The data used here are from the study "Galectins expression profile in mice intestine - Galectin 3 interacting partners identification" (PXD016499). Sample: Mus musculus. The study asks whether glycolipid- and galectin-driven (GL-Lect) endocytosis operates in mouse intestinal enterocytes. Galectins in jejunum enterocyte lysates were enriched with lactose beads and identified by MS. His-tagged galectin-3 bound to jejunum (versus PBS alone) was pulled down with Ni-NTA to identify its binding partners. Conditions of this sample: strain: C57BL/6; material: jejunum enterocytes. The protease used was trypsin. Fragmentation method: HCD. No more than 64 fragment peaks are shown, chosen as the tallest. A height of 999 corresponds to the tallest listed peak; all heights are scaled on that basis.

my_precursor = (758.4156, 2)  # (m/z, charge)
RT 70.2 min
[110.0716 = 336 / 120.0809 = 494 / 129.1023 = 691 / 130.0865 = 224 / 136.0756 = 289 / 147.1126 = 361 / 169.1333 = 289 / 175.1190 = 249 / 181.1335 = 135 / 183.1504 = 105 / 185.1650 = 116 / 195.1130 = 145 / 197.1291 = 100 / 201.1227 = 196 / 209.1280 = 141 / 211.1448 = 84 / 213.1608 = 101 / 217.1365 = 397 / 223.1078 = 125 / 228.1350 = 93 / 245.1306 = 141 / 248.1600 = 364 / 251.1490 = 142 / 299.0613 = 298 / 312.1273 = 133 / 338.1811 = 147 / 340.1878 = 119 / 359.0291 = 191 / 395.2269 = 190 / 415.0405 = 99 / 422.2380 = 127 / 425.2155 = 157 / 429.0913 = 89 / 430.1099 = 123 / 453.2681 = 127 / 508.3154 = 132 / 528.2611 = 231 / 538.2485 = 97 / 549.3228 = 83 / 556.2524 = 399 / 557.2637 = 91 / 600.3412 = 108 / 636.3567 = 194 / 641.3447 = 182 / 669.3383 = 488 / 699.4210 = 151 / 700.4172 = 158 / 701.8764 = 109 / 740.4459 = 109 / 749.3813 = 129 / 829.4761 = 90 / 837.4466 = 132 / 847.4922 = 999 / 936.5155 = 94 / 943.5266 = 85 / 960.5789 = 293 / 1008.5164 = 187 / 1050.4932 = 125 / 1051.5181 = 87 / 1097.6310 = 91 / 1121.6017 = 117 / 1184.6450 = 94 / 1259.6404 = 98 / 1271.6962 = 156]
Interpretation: IMSSHLPIELFTK
Confidence in the match: 99%
Modified residues: none
Calculated monoisotopic mass: 1514.8167 Da
Intensity explained: 66%
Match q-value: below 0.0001
Protein match: Sulfotransferase 2B1 (Sult2b1, O35400)
Location: 118-130
Organism: Mus musculus
Order not shown by the fragments: P7-E9
Peak labels: H immonium (110.0716) | F immonium (120.0809) | y1-H2O (129.1023) | y1-NH3 (130.0865) | y1 (147.1126) | internal LP-CO (183.1504) | internal LP (211.1448) | a2 (217.1365) | b2 (245.1306) | y2 (248.1600) | internal HL (251.1490) | internal SSH (312.1273) | internal SHL (338.1811) | internal PIE (340.1878) | y3 (395.2269) | internal SSHL (425.2155) | internal LPIE (453.2681) | y4 (508.3154) | a5 (528.2611) | b5-H2O (538.2485) | y9^2 (549.3228) | b5 (556.2524) | internal PIELF (600.3412) | y11^2 (636.3567) | a6 (641.3447) | b6 (669.3383) | y12^2 (701.8764) | y7-H2O (829.4761) | y7 (847.4922) | y8 (960.5789) | b9 (1008.5164) | y9 (1097.6310) | b10 (1121.6017) | y10 (1184.6450) | y11 (1271.6962)